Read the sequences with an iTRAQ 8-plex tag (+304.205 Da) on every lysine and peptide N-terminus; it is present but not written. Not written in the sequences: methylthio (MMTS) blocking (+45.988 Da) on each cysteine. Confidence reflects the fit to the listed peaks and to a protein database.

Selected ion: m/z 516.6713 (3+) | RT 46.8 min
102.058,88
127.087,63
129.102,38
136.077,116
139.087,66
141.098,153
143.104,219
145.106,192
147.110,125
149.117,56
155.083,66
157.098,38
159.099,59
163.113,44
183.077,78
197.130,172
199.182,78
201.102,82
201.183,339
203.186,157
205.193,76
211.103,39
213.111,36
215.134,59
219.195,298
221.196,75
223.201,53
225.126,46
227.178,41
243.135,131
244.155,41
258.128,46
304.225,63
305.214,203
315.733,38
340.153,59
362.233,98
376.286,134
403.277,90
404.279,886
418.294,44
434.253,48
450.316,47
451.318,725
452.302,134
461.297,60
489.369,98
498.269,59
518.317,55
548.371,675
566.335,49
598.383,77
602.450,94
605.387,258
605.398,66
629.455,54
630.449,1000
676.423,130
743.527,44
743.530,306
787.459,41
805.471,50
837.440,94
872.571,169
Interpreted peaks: y1 +K (451.318), y2 +P (548.371), y3 +G (605.387), y4 +A (676.423), y5 +E (805.471), b1 +V (404.279), b3 +LL (630.449), b4 +L (743.530), b5 +E (872.571), y5-H2O (787.459), a1 (376.286), a2 (489.369), a3 (602.450), internal-LE (243.135), intact tag (305.214)
Candidates:
  VLLLEAGPK 99%
Modified residues: only the fixed ones; Calculated monoisotopic mass: 1546.9908 Da; Precursor error: +0.8 ppm; Explained intensity: 54%; Backbone bonds with an ion: 7 of 8; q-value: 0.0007; Source protein: Choline dehydrogenase, mitochondrial (CHDH, Q8NE62); Residues: 67-75; Organism: Homo sapiens; Residues the ladder does not order: none

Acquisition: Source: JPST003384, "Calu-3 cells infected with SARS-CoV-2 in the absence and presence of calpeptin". The origin of the sample is Homo sapiens. Experimental condition: strain: Calu-3; material: cells. Proteins were subjected to digestion with trypsin. Instrument for these spectra: TripleTOF 5600.